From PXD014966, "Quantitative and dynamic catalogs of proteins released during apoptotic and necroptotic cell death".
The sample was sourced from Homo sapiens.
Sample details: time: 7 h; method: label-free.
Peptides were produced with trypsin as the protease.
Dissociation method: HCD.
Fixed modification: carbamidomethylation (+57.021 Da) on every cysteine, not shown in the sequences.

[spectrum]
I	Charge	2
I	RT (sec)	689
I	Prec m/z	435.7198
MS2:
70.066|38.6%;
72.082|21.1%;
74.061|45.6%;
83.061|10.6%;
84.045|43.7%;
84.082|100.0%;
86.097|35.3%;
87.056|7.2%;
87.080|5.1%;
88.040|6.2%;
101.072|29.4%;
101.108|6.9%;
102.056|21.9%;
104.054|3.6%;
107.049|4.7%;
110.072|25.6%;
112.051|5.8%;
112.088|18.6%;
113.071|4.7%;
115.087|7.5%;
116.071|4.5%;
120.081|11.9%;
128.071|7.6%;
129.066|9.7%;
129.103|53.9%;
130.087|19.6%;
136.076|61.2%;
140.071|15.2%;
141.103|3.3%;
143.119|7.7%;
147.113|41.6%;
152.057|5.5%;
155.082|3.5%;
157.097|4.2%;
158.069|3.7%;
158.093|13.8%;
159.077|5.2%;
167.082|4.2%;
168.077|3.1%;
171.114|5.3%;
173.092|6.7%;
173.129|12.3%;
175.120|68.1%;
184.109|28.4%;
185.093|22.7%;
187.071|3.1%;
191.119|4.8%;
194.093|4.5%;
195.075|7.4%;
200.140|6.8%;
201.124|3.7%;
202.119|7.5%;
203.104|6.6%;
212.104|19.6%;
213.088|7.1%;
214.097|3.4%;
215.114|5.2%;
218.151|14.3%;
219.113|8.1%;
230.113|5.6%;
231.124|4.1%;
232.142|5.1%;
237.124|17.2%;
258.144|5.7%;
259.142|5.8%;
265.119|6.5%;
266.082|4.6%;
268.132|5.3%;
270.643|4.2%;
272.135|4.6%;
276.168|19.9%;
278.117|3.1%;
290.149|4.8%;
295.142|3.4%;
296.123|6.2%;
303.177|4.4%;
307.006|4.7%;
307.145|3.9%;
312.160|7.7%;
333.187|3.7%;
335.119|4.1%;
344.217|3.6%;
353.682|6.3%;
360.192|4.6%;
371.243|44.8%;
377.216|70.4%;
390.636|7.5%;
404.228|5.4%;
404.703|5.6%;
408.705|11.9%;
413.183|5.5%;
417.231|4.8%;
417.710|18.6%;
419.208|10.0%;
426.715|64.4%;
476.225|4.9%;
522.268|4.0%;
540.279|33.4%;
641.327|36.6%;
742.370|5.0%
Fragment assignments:
175.12	y1 +R
276.17	y2 +T
377.22	y3 +T
540.28	y4 +Y
270.64	y4²⁺
641.33	y5 +T
742.37	y6 +T
230.11	b2 +QT
158.09	y1-NH3
259.14	y2-NH3
360.19	y3-NH3
522.27	y4-H2O
312.16	y5-H2O²⁺
212.10	b2-H2O
213.09	b2-NH3
101.07	a1
202.12	a2
426.72	parent-H2O²⁺
74.06	T immonium
84.05	Q-NH3 immonium
112.09	R-NH3 immonium
136.08	Y immonium
Sequence: QTTYTTR
Probability correct: 99%
Mods: none
Chemical formula: C36H59N11O14
Calculated mass: 869.4243 Da
Error: +0.9 ppm
Cleavages seen: 6 of 6
From protein: Cation-independent mannose-6-phosphate receptor (IGF2R, P11717)
Observed mass: 869.425 Da
Stretches of unproven order: none